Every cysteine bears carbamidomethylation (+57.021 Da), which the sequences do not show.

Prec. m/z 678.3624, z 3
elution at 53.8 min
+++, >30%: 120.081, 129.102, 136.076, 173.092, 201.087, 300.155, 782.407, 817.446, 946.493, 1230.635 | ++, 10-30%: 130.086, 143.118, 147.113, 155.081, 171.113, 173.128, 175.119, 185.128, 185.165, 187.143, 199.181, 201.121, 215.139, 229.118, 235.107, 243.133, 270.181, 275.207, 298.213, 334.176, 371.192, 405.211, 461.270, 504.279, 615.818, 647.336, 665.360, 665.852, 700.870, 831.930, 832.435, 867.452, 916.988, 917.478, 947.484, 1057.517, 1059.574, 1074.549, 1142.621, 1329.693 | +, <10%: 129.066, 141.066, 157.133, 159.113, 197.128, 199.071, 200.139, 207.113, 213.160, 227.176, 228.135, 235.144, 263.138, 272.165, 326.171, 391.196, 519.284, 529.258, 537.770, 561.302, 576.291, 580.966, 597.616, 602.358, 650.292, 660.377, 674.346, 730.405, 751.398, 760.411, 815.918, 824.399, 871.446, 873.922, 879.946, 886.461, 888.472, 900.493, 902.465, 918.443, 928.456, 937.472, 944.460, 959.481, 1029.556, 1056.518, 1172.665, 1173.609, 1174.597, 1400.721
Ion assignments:
ion	m/z
y1-H2O	129.102
y1-NH3	130.086
Y immonium	136.076
internal VA-CO	143.118
y1	147.113
internal LA-CO	157.133
internal VA	171.113
a2	173.092
internal LA	185.128
internal VQ-CO	200.139
b2	201.087
internal EV-CO	201.121
internal YA-CO	207.113
internal VQ	228.135
internal EV	229.118
internal YA	235.107
internal VY-CO	235.144
internal VY	263.138
internal VAV	270.181
a3	272.165
y2	275.207
b3	300.155
internal AVY	334.176
b4	371.192
internal YAVG	391.196
internal AVYA	405.211
y4	461.270
y10-NH3 2+	529.258
y10 2+	537.770
y5	576.291
y12 2+	615.818
y6	647.336
y13 2+	665.360
y14 2+	700.870
y7	760.411
y15 2+	782.407
y8	817.446
y16 2+	831.930
y16 2+ 13C	832.435
y17 2+	867.452
y18 2+	916.988
y9-H2O	928.456
y9	946.493
y10-H2O	1056.518
y10-NH3	1057.517
y10	1074.549
y11	1173.609
y12	1230.635
y13	1329.693
y14	1400.721
Top hit: AEVAVYAVGVQEGLADADKK
Chance of being right: 90%
Lower-ranked matches: none found
Theoretical neutral mass: 2032.0477 Da
Precursor mass error: +8.7 ppm
Matched intensity: 72%
Bonds covered: 17 of 19
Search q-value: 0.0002
Measured neutral mass: 2032.065 Da
Order not fixed by the main ion series: A1-E2, A17-D18

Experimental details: Protein digestion was performed with trypsin. For these spectra the fragmentation method was HCD.